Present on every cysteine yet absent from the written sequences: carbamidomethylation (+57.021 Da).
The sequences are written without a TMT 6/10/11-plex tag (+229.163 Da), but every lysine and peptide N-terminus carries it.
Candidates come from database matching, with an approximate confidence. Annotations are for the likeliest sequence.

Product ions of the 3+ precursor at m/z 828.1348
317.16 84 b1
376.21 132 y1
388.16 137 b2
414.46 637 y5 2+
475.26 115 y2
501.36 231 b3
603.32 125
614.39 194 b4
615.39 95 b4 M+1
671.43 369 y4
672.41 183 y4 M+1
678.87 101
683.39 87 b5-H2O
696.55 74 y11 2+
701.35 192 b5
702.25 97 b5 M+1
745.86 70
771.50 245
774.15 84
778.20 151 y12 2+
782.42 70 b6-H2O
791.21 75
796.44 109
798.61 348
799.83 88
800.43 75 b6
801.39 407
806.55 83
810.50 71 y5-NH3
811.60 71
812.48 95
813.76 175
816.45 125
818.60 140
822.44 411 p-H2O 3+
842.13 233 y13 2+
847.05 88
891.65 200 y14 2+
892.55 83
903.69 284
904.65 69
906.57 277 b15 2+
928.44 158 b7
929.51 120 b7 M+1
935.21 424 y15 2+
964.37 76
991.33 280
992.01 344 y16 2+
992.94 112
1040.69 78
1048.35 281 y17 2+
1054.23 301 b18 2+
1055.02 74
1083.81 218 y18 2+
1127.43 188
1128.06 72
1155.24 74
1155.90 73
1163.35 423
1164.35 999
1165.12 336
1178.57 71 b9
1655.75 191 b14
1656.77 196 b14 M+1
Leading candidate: SALLSVQYSSTSSDRPVVK (prob. 0.99)
Molecular formula: C103[13C]8H186N26[15N]2O35 | Theoretical neutral mass: 2481.3844 Da | Share of listed intensity explained: 53% | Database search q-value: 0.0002 | Stretches of unproven order: S10-D14, P16-V17

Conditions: The sample comes from Homo sapiens. enzyme=trypsin. Acquisition details: instrument Orbitrap Fusion, fragmentation CID. Fragments were measured at unit resolution, so match them within 0.5 m/z.